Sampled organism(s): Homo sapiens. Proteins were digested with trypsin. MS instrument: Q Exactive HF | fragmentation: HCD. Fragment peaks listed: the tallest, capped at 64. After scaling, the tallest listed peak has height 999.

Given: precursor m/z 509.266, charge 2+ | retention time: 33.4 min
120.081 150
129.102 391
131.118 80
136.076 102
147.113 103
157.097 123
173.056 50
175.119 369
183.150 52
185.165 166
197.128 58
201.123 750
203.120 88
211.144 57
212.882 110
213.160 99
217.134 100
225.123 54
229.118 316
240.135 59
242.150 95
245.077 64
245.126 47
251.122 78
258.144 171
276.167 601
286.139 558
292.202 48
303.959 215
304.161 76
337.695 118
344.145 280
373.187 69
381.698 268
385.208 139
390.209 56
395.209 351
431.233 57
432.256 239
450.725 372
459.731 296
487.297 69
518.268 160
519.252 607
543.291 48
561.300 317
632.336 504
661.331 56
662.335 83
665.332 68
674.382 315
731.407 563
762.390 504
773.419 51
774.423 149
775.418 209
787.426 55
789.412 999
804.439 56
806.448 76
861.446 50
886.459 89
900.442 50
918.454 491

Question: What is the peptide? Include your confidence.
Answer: VEDLEKER, probability 0.99

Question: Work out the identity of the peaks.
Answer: 175.119: y1 | 304.161: y2 | 432.256: y3 | 561.300: y4 | 674.382: y5 | 337.695: y5++ | 789.412: y6 | 395.209: y6++ | 918.454: y7 | 459.731: y7++ | 229.118: b2 | 344.145: b3 | 543.291: y4-H2O | 900.442: y7-H2O | 450.725: y7-H2O++ | 201.123: a2 | 240.135: internal-EK-H2O | 245.077: internal-ED | 258.144: internal-EK

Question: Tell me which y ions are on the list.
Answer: y1, y2, y3, y4, y5, y6 and y7.